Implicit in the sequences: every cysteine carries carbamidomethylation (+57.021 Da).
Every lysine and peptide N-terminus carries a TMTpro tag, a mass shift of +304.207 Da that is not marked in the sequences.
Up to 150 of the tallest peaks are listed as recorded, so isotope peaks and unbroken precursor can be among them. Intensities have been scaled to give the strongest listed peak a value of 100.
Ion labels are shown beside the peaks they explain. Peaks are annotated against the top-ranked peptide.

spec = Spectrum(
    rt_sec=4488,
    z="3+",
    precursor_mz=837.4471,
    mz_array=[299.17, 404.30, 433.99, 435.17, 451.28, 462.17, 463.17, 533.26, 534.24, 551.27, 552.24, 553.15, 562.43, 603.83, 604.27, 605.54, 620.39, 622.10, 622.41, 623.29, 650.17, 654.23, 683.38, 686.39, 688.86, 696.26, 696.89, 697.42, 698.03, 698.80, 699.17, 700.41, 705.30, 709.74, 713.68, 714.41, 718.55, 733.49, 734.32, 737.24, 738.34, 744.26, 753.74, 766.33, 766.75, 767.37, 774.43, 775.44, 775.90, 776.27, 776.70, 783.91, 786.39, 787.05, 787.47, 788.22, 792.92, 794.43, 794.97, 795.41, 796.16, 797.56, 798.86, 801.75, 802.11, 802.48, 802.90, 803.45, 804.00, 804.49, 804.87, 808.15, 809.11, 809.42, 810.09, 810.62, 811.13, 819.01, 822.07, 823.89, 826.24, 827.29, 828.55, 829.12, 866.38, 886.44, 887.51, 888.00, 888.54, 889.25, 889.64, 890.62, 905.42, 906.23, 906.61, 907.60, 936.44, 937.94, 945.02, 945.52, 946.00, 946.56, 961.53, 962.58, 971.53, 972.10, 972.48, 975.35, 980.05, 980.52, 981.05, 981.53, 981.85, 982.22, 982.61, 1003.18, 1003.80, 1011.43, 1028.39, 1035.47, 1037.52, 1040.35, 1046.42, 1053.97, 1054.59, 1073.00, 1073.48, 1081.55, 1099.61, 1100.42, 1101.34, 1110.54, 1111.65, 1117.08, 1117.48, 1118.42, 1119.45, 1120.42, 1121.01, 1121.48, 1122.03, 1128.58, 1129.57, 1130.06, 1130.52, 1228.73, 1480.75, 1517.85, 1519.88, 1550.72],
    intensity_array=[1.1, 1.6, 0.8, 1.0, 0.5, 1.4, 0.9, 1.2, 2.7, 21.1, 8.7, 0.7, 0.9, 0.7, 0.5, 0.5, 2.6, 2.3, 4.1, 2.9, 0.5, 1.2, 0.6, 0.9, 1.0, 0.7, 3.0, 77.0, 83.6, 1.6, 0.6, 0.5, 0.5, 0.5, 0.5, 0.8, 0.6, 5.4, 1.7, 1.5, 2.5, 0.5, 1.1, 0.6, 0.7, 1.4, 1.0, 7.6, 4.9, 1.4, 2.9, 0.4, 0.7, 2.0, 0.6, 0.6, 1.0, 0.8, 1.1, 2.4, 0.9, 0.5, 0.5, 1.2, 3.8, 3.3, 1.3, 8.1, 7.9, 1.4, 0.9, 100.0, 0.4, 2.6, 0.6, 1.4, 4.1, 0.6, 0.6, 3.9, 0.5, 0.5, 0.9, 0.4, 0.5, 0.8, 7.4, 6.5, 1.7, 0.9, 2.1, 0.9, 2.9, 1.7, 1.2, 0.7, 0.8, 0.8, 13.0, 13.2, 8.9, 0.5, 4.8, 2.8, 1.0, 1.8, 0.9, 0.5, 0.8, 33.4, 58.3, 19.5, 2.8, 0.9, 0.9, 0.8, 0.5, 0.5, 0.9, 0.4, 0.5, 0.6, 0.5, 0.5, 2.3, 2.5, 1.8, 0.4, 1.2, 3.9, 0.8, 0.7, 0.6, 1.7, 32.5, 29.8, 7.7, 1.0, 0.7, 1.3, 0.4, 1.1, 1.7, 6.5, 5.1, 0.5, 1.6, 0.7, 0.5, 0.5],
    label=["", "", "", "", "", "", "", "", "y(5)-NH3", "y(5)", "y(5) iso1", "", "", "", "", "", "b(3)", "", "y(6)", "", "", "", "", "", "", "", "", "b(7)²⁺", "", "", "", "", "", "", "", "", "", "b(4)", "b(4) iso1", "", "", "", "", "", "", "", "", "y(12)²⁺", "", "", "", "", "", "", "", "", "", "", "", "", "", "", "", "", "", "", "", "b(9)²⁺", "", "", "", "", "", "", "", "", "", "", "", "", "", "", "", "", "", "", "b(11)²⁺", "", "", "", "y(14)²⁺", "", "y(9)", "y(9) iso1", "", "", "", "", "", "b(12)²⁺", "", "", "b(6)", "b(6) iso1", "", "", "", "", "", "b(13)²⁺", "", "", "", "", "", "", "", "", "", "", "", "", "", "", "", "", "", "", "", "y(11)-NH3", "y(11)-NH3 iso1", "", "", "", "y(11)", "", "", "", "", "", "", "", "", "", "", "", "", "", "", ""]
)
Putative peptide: VTDLVEKPDPADAPSNYA
Reliability: 0.99
Mods: only the fixed ones; Calculated mass: 2509.3197 Da; Intensity explained: 34%; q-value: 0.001; Source protein: UTP--glucose-1-phosphate uridylyltransferase (KY5_3383c, A0A291Q9L7); Location: 194-211; Taxon: Streptomyces formicae; Observed mass: 2509.319 Da; Stretches of unproven order: V1-D3, V5-E6, P8-D9, P10-A11, P14-A18

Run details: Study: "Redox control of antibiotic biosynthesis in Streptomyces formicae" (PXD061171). Organism(s): Streptomyces formicae. Sample conditions: material: whole-cell biomass; medium: SFM agar; time: 5 days growth. Digestion was done with trypsin. Fragment spectra were generated by CID and measured on Orbitrap Eclipse. Low-resolution MS/MS; allow 0.5 m/z on fragment masses.